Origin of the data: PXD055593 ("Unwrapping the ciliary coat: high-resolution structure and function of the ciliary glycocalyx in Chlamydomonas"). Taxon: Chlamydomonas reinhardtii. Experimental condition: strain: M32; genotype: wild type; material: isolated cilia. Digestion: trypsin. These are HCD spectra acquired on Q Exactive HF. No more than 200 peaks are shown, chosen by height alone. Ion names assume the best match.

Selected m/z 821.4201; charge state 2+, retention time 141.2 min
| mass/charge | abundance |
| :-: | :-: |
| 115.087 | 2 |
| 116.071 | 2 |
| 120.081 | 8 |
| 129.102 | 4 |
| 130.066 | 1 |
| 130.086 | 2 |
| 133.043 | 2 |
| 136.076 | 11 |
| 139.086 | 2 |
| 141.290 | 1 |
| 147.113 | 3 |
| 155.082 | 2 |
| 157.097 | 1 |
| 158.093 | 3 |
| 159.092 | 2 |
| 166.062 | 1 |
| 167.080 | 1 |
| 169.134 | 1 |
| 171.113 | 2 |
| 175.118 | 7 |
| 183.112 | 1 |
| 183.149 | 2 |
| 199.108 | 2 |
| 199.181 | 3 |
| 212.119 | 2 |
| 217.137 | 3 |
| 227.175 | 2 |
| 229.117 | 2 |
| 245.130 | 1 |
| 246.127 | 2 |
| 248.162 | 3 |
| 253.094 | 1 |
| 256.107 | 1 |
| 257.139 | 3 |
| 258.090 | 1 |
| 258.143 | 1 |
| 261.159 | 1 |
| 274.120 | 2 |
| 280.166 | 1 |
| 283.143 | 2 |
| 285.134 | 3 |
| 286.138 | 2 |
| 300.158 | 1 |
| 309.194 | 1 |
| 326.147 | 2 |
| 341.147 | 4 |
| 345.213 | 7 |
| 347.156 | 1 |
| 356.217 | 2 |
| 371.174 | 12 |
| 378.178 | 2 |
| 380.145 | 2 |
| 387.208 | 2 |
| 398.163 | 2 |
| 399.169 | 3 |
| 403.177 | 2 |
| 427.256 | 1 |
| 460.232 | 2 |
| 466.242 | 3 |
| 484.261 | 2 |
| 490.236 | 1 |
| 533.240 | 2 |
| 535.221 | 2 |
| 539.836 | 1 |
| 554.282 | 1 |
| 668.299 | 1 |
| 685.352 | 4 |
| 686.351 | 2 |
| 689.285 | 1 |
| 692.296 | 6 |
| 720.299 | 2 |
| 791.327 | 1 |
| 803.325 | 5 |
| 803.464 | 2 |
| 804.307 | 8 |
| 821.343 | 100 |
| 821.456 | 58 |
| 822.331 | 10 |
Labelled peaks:
- 129.102: y1-H2O
- 130.086: y1-NH3
- 133.043: a1
- 147.113: y1
- 248.162: y2
- 258.090: b2
- 341.147: int PGAD
- 345.213: y3
- 371.174: b3
- 378.178: y8-NH3²⁺
- 387.208: int LIC(cam)
- 466.242: b4-H2O
- 484.261: b4
- 685.352: y7
- 686.351: y7 iso1
Peptide: C(cam)PLIC(cam)LLSPGADPTK (firm, 99%)
Mods: carbamidomethylation on C1 and carbamidomethylation on C5; Bonds covered: 7 of 14; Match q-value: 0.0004; Protein match: AAA+ ATPase domain-containing protein (CHLRE_11g476050v5, A0A2K3D8D3); Protein's organism: Chlamydomonas reinhardtii; Precursor neutral mass: 1640.826 Da; Residues whose order the peaks leave open: C1-P2, C5-S8, P9-D12